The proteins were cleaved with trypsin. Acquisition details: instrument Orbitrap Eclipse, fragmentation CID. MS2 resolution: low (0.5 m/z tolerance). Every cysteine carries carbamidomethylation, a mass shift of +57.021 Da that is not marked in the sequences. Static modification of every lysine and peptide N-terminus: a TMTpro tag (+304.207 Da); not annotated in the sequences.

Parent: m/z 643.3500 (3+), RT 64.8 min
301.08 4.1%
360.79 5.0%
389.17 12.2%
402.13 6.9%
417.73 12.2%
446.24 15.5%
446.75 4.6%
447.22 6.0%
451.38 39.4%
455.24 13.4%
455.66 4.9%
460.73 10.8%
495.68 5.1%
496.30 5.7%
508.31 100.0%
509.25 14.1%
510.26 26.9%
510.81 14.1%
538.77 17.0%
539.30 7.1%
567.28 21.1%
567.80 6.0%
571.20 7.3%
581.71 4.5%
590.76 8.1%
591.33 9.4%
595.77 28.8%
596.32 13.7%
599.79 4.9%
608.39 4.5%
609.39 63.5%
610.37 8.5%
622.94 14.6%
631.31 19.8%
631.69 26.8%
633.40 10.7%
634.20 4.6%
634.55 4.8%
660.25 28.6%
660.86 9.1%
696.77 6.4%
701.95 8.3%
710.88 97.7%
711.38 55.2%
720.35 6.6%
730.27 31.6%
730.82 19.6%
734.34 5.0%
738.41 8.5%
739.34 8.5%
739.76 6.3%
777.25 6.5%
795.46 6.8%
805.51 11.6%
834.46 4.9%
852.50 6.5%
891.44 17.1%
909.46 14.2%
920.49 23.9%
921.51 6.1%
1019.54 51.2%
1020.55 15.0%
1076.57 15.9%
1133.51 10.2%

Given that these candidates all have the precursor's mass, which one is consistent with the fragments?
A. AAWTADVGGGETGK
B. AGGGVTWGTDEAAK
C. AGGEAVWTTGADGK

Select A (AAWTADVGGGETGK).

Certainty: very high
Peak labels: 451.38 [y1 +K] | 508.31 [y2 +G] | 609.39 [y3 +T] | 738.41 [y4 +E] | 795.46 [y5 +G] | 852.50 [y6 +G] | 909.46 [y7 +G] | 455.24 [y7^2] | 633.40 [b3 +AAW] | 734.34 [b4 +T] | 805.51 [b5 +A] | 920.49 [b6 +D] | 1019.54 [b7 +V] | 510.26 [b7^2] | 1076.57 [b8 +G] | 538.77 [b8^2] | 1133.51 [b9 +G] | 567.28 [b9^2] | 595.77 [b10^2 +G] | 660.25 [b11^2 +E] | 710.88 [b12^2 +T] | 591.33 [y3-H2O] | 720.35 [y4-H2O] | 834.46 [y6-H2O] | 891.44 [y7-H2O] | 446.24 [y7-H2O^2] | 701.95 [b12-H2O^2] | 730.27 [b13-H2O^2] | 509.25 [y2 iso1] | 610.37 [y3 iso1] | 921.51 [b6 iso1] | 1020.55 [b7 iso1]